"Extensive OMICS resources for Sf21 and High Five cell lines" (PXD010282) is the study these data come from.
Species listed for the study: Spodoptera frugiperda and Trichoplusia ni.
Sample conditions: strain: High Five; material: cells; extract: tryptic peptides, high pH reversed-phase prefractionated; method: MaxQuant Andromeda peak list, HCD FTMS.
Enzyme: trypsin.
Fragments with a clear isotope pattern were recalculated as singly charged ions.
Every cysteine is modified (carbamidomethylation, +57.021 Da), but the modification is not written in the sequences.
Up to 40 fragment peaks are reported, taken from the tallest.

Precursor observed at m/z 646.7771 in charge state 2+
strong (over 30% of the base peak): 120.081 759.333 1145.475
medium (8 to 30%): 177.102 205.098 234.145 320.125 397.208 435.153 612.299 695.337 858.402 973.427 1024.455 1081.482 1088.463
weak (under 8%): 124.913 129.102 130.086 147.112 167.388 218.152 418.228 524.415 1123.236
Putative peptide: FGDDVM(ox)SQYSK
Reliability: secure
Other candidates: -
PTMs: oxidation on M6
Chemical formula: C55H81N13O21S
Mass error: +0.4 ppm
Explained intensity: 91%
Backbone bonds with an ion: 9 of 10
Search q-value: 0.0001
Protein match: Exportin-2 (LOC113494292, A0A7E5VJ98)
Position in protein: 759-769
Organism: Trichoplusia ni
Order not shown by the fragments: S7-Q8
Assignments:
m/z 120.081: F immonium
m/z 129.102: y1-H2O
m/z 130.086: y1-NH3
m/z 147.112: y1
m/z 177.102: a2
m/z 205.098: b2
m/z 234.145: y2
m/z 320.125: b3
m/z 397.208: y3
m/z 435.153: b4
m/z 612.299: y5
m/z 695.337: y6-CH4SO
m/z 759.333: y6
m/z 858.402: y7
m/z 973.427: y8
m/z 1024.455: y9-CH4SO
m/z 1081.482: y10-CH4SO
m/z 1088.463: y9
m/z 1145.475: y10